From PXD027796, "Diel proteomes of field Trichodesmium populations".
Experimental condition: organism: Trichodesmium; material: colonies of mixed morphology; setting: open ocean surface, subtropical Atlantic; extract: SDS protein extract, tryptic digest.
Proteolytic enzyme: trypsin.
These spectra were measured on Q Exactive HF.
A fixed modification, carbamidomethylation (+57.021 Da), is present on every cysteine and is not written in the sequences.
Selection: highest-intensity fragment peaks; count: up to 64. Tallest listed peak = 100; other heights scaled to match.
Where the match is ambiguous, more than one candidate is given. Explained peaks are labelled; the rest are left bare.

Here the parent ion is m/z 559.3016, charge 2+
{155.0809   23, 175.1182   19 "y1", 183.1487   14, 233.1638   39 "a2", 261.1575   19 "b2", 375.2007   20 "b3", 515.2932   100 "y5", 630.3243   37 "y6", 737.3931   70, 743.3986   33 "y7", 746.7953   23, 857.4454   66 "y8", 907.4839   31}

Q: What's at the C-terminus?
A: R = arginine.

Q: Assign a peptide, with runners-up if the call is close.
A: IFNLDGSPVR (99%)

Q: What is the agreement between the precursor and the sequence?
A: Theory gives m/z 559.3037; the error is then -3.7 ppm.